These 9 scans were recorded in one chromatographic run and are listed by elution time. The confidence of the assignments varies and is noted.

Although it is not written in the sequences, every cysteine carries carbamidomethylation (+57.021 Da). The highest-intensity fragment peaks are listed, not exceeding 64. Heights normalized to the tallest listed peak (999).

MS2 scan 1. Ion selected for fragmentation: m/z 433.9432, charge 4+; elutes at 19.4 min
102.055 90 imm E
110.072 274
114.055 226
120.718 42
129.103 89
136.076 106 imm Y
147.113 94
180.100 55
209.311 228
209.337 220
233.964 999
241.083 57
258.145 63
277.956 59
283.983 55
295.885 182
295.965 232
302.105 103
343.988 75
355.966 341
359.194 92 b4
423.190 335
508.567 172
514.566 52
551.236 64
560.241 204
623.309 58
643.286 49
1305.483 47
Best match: TTGVMSYECDEATLR
Match probability: 50%
Alternative assignments: anything else 50%

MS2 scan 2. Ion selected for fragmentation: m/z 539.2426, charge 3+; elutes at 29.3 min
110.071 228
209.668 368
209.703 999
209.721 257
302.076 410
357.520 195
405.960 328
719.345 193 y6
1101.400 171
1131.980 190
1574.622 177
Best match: QYFVDEDDTVQEK
Match probability: 60%
Alternative assignments: anything else 40%

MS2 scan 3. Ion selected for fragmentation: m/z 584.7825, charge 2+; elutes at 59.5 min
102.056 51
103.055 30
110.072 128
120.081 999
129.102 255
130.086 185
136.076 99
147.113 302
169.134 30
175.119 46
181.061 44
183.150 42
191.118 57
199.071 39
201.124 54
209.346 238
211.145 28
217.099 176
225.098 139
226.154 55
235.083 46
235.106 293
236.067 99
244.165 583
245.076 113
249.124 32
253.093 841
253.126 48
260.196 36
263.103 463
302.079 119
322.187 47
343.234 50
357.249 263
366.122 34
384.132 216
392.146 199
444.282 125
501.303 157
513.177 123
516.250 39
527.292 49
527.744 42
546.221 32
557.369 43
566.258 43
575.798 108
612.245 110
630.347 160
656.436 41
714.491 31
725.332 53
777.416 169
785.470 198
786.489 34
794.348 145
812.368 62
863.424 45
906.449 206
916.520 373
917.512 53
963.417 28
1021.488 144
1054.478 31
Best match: unknown
Part of the spectrum fits: DHMEVLSPIK [z=2] - 147.113 y1, 253.093 b2, 260.196 y2, 357.249 y3, 384.132 b3, 444.282 y4, 513.177 b4, 557.369 y5, 612.245 b5, 656.436 y6, 725.332 b6, 916.520 y8

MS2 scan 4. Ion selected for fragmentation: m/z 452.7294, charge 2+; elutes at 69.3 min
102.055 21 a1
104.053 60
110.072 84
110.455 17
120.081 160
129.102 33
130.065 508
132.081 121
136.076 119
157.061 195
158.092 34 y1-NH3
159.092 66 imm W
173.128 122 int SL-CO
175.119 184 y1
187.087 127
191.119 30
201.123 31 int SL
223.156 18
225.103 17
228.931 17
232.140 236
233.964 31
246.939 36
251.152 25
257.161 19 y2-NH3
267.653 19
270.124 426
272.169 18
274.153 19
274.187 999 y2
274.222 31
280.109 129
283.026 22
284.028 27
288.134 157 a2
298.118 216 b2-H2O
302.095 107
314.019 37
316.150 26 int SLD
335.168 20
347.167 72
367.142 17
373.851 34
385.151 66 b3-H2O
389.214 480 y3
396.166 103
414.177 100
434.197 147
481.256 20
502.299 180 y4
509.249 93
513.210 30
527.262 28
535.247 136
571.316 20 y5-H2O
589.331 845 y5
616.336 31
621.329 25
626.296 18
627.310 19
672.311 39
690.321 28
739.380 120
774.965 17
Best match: EWSLDVR
Match probability: 95%
Alternative assignments: nothing close

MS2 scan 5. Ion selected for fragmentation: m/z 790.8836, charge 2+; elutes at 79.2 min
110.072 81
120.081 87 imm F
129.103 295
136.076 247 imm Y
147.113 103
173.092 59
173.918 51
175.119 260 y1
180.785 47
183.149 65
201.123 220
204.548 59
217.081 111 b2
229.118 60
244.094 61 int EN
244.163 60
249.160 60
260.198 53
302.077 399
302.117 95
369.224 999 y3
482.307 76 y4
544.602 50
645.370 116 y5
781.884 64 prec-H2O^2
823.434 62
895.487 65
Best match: DTEENSFIYIPPR
Match probability: 90%
Alternative assignments: nothing close

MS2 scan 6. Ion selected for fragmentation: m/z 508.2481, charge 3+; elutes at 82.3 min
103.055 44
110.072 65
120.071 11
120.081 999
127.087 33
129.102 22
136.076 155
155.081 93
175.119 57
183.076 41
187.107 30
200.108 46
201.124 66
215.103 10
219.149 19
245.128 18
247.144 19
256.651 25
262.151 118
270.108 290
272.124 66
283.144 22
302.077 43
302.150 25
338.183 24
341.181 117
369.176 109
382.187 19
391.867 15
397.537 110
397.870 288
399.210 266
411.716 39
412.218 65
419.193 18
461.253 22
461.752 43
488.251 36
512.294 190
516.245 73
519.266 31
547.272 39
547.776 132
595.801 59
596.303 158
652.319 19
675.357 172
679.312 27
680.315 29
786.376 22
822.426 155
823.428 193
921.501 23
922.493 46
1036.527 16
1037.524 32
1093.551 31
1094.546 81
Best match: no reliable match

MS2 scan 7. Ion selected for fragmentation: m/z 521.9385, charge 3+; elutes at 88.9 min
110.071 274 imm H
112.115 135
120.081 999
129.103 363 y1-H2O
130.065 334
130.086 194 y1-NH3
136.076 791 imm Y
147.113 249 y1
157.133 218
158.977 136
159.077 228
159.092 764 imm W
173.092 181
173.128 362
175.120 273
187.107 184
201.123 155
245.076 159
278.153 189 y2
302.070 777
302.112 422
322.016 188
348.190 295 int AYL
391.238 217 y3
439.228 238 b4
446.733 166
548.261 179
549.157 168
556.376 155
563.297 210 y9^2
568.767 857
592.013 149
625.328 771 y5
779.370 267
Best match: TSHLLNSWAYLMK
Match probability: 85%
Alternative assignments: anything else 15%

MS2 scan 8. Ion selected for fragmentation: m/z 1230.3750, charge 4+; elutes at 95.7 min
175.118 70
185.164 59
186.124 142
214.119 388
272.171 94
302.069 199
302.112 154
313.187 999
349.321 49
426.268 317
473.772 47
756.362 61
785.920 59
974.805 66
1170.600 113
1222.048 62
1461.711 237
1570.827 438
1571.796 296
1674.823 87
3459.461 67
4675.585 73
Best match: no peptide assigned

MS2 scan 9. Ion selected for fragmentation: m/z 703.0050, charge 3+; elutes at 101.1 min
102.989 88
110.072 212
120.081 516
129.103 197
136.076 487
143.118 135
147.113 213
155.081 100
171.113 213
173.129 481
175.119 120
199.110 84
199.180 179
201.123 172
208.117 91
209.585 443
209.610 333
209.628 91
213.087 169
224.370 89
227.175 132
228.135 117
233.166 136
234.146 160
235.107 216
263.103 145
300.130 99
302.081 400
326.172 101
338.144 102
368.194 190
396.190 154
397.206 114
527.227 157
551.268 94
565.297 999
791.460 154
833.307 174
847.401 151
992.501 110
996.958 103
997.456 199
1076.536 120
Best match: unidentified

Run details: The biological source of the sample is Arabidopsis thaliana. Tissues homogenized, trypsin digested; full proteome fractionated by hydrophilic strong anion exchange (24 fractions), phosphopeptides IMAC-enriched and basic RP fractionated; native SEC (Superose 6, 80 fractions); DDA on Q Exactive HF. Sample details: strain: Columbia-0; genotype: wild type. Digestion was done with trypsin. Spectra were recorded on Q Exactive HF using HCD fragmentation.